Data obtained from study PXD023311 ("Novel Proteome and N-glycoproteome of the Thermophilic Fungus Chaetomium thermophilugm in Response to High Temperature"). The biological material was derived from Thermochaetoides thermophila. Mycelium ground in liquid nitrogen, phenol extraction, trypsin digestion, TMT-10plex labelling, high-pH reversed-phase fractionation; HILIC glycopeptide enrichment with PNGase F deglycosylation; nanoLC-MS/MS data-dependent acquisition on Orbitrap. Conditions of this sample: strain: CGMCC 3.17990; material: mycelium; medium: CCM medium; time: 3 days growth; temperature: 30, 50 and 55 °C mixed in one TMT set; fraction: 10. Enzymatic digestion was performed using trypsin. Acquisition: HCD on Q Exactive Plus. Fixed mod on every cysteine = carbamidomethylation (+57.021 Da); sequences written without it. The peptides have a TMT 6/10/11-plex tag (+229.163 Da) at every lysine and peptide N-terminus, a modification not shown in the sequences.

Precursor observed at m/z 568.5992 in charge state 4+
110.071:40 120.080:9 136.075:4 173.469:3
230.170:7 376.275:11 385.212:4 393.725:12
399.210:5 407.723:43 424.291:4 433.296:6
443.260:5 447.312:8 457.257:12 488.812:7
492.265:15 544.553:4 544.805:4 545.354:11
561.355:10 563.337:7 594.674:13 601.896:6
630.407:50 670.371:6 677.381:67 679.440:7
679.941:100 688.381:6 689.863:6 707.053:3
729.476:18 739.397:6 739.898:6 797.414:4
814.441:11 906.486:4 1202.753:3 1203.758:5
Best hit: YGLNHVVGLIENKK
Estimated confidence: 0.99
Elemental formula: C96[13C]12H178N23[15N]3O26
Calculated mass: 2270.3719 Da
Explained intensity: 74%
Cleavages seen: 10 of 13
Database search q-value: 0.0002
From protein: 60S ribosomal protein L8 (CTHT_0042550, G0SAJ9)
Observed mass: 2270.368 Da
Order not shown by the fragments: Y1-L3, N12-K13
What each peak is: 110.071 imm. H | 136.075 imm. Y | 230.170 tag ion | 376.275 y1 | 399.210 b5-NH3^2+ | 407.723 b5^2+ | 424.291 y3^2+ | 457.257 b6^2+ | 488.812 y4^2+ | 545.354 y5^2+ | 563.337 b3 | 601.896 y6^2+ | 630.407 y7^2+ | 677.381 b4 | 679.941 y8^2+ | 729.476 y9^2+ | 797.414 b5-NH3 | 814.441 b5